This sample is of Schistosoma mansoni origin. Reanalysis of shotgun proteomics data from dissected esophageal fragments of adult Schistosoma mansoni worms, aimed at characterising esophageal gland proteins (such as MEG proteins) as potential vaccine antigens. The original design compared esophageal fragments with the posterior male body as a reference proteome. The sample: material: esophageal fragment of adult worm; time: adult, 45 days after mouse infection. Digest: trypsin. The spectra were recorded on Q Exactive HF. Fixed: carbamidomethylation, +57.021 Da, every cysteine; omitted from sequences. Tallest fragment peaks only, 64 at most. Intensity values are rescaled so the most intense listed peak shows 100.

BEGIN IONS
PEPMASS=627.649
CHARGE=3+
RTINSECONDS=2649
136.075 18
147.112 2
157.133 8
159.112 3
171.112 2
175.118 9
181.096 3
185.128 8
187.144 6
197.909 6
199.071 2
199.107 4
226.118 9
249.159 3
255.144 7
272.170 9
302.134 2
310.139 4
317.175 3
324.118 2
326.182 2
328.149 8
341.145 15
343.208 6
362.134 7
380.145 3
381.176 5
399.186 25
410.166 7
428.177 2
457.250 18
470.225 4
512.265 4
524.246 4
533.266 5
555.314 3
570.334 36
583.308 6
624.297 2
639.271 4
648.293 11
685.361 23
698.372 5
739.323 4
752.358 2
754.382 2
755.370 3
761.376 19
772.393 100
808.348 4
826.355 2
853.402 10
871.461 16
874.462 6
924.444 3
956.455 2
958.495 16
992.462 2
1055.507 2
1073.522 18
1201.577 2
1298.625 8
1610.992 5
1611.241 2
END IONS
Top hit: IAPTEAPQDSVSDLNAPR
Conf.: 99%
Modifications: none
Elemental formula: C79H129N23O30
Observed mass: 1879.925 Da
Residues whose order the peaks leave open: I1-A2, P3-E5
Ion assignments: a2+ = 157.13, int(PT-CO) = 171.11, y1+ = 175.12, int(PT-H2O) = 181.10, b2+ = 185.13, int(PT) = 199.11, int(PQ) = 226.12, y2-NH3+ = 255.14, y2+ = 272.17, int(TEA) = 302.13, int(PTE-H2O) = 310.14, y3-NH3+ = 326.18, int(PTE) = 328.15, int(PQD) = 341.15, y3+ = 343.21, int(APTE) = 399.19, int(PQDS) = 428.18, y4+ = 457.25, b5+ = 512.27, a6+ = 555.31, y5+ = 570.33, b6+ = 583.31, int(PTEAPQ) = 624.30, y6+ = 685.36, y7-H2O+ = 754.38, y7-NH3+ = 755.37, y7+ = 772.39, y8+ = 871.46, y9+ = 958.50, b10-H2O+ = 992.46, y10-H2O+ = 1055.51, y10+ = 1073.52, y11+ = 1201.58, y12+ = 1298.63
Probable second peptide in the scan: WEKPAQNTATLDSFDR [z=3] - y4+ = 524.25, y5+ = 639.27, y6+ = 752.36, y7+ = 853.40, y8+ = 924.44